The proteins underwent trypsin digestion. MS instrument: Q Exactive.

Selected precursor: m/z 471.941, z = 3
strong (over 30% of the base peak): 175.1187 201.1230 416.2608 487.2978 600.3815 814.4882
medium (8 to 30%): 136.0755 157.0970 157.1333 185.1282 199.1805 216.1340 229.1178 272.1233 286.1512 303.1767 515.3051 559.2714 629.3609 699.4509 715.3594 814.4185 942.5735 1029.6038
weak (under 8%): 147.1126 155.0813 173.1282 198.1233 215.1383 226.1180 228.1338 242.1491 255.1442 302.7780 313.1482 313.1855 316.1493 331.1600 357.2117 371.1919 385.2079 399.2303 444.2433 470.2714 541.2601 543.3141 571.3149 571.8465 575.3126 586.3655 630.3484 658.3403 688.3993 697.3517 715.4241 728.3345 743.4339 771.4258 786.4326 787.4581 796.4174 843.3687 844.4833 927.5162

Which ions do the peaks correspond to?
| m/z | ion |
|---|---|
| 175.1187 | y1 |
| 303.1767 | y2 |
| 416.2608 | y3 |
| 487.2978 | y4 |
| 600.3815 | y5 |
| 699.4509 | y6 |
| 942.5735 | y8 |
| 1029.6038 | y9 |
| 515.3051 | y9^2+ |
| 571.8465 | y10^2+ |
| 629.3609 | y11^2+ |
| 157.0970 | b2 |
| 272.1233 | b3 |
| 385.2079 | b4 |
| 715.3594 | b7 |
| 927.5162 | b9 |
| 286.1512 | y2-17 |
| 399.2303 | y3-17 |
| 470.2714 | y4-17 |
| 697.3517 | b7-18 |
| 796.4174 | b8-18 |
| 357.2117 | a4 |
| 157.1333 | internal LA-28 |
| 173.1282 | internal LS-28 |
| 185.1282 | internal LA |
| 198.1233 | internal SK-18 |
| 201.1230 | internal LS |
| 216.1340 | internal SK |
| 229.1178 | internal DL |
| 242.1491 | internal LQ |
| 313.1482 | internal SKD-18 |
| 313.1855 | internal ALQ |
| 316.1493 | internal DLS |
| 331.1600 | internal SKD |
| 444.2433 | internal DLSK |

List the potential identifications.
#1 GVDLSKDVLALQR, probability 99%

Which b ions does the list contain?
b2, b3, b4, b7 and b9.

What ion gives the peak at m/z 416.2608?
The ion y3 gives the peak at m/z 416.2608; it corresponds to the last 3 residues (LQR), charge 1+.

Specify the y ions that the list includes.
y1, y2, y3, y4, y5, y6, y8, y9, y10 and y11.